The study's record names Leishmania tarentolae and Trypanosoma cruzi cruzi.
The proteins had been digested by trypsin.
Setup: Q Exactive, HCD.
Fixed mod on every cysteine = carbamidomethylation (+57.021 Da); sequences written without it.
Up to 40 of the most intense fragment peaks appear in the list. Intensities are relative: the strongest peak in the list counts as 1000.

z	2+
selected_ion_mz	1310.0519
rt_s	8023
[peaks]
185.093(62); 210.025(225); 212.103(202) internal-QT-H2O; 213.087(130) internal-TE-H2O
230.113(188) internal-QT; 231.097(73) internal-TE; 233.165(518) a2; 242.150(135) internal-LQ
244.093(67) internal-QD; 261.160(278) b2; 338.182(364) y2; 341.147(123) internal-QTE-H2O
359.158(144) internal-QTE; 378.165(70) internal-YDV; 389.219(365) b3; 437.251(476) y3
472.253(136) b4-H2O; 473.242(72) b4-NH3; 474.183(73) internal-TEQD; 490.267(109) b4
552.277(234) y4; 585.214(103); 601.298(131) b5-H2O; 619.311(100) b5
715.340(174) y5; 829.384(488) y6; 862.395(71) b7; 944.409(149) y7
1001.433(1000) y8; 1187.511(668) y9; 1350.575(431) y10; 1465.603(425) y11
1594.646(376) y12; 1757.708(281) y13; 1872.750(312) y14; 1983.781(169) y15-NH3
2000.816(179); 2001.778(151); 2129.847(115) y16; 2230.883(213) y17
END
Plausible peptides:
* FLQTEQDYEDYWGDNYDVYR (0.99)
Matched intensity: 92%
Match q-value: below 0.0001
Observed mass: 2618.089 Da